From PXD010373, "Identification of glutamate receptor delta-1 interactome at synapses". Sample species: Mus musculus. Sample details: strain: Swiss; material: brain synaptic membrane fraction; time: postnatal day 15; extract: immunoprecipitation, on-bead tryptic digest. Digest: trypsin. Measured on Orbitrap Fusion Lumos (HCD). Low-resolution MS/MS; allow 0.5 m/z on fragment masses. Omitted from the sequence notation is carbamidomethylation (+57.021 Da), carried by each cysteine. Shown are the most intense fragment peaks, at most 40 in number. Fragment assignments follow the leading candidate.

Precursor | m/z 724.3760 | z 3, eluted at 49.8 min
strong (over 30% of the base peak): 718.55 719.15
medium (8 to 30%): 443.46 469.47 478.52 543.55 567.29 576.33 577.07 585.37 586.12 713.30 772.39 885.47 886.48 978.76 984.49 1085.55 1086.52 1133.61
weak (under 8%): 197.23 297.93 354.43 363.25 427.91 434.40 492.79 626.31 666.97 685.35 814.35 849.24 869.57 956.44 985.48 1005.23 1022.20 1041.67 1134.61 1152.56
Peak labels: 363.25 = y3; 685.35 = y6; 772.39 = y7; 885.47 = y8; 443.46 = y8++; 984.49 = y9; 492.79 = y9++; 1085.55 = y10; 543.55 = y10++; 849.24 = y15++; 978.76 = y18++; 1022.20 = y19++; 869.57 = b16++; 956.44 = b9-NH3; 585.37 = b11-H2O++; 718.55 = precursor-H2O+++; 886.48 = y8 isotope; 985.48 = y9 isotope
Interpretation: QSSATHLFTLTVLSNHASEK
Match confidence: 99%
Modifications: none
Monoisotopic mass: 2170.1018 Da
Intensity explained: 45%
Taxon: Mus musculus
Precursor neutral mass: 2170.106 Da
Residues the ladder does not order: S3-T5, H6-L10, N15-H16, S18-K20